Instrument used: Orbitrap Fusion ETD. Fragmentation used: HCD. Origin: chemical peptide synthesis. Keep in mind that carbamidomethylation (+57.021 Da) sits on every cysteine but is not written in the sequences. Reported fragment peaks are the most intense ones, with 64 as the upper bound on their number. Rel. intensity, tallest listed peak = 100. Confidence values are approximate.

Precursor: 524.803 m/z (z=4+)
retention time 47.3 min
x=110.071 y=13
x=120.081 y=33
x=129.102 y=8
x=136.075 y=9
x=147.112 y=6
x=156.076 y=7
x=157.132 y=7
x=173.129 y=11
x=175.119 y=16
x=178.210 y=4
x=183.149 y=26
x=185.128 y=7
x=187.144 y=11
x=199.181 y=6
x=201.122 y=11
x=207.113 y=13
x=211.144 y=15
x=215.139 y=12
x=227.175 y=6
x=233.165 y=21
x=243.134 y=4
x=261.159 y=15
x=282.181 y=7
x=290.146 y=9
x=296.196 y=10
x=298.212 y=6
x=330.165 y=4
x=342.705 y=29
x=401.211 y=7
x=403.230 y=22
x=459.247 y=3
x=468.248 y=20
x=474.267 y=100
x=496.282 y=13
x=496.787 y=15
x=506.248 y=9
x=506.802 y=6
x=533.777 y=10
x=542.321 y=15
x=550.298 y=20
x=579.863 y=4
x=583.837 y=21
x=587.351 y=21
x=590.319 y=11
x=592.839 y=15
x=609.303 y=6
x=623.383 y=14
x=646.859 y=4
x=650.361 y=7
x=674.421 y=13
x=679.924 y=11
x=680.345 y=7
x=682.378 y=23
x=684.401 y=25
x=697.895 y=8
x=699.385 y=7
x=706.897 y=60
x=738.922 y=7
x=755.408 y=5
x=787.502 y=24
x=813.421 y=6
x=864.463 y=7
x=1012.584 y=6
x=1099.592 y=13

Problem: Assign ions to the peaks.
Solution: 110.071 immonium H, 157.132 internal-LA-CO, 173.129 a2, 175.119 y1, 183.149 internal-IP-CO, 185.128 internal-LA, 187.144 internal-TL-CO, 199.181 internal-LL-CO, 201.122 b2, 211.144 internal-IP, 215.139 internal-TL, 227.175 internal-LL, 282.181 internal-PLA, 290.146 y2, 296.196 b3-H2O, 298.212 internal-LLA, 330.165 internal-TLD, 342.705 y6(2+), 403.230 y3, 474.267 y4, 506.802 b9(2+), 542.321 b10(2+), 583.837 b11-H2O(2+), 587.351 y5, 592.839 b11(2+), 684.401 y6, 697.895 b13-H2O(2+), 699.385 internal-PHTHLL, 706.897 b13(2+), 1012.584 b9

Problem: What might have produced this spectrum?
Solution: {"LSIPHTHLLATLDPLALDR": "very high"}

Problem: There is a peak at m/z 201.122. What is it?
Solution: The peak at m/z 201.122 is assigned to b2, which represents the first 2 residues (LS), charge 1+.

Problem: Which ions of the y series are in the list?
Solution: y1, y2, y3, y4, y5 and y6.

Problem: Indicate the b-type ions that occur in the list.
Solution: b2, b9, b10, b11 and b13.